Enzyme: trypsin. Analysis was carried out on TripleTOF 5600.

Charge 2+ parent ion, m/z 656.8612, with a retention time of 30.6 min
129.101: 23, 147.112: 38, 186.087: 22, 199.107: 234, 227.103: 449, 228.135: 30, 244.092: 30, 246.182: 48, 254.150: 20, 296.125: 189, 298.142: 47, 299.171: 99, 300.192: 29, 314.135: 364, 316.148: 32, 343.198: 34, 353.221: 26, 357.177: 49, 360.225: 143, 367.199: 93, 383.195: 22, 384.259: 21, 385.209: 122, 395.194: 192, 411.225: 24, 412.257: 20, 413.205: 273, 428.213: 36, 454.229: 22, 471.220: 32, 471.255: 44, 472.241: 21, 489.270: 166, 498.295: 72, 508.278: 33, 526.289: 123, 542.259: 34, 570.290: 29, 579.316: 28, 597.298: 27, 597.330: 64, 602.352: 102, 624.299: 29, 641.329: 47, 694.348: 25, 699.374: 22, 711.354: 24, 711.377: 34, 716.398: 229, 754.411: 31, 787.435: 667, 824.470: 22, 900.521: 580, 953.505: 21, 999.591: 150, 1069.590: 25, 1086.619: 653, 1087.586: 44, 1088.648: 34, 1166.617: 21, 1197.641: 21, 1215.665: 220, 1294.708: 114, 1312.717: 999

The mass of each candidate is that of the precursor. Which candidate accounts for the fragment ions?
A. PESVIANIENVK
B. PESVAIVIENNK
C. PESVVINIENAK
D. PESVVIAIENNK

A, peptide PESVIANIENVK.

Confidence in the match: 0.99
Ions assigned:
| m/z | ion |
|---|---|
| 147.11 | y1 |
| 186.09 | internal-AN |
| 199.11 | a2 |
| 227.10 | b2 |
| 228.14 | internal-NI |
| 244.09 | internal-EN |
| 246.18 | y2 |
| 296.13 | b3-H2O |
| 299.17 | internal-IAN |
| 300.19 | internal-SVI |
| 314.14 | b3 |
| 343.20 | y3-NH3 |
| 357.18 | internal-NIE |
| 360.23 | y3 |
| 385.21 | a4 |
| 395.19 | b4-H2O |
| 412.26 | internal-IANI |
| 413.21 | b4 |
| 428.21 | internal-ANIE |
| 471.22 | internal-NIEN |
| 471.26 | y4-H2O |
| 472.24 | y4-NH3 |
| 489.27 | y4 |
| 498.30 | a5 |
| 508.28 | b5-H2O |
| 526.29 | b5 |
| 579.32 | b6-H2O |
| 597.33 | b6 |
| 602.35 | y5 |
| 694.35 | b7-NH3 |
| 699.37 | y6-NH3 |
| 711.38 | b7 |
| 716.40 | y6 |
| 787.44 | y7 |
| 900.52 | y8 |
| 953.51 | b9 |
| 999.59 | y9 |
| 1069.59 | y10-NH3 |
| 1086.62 | y10 |
| 1166.62 | b11 |
| 1197.64 | y11-H2O |
| 1215.67 | y11 |
| 1312.72 | parent |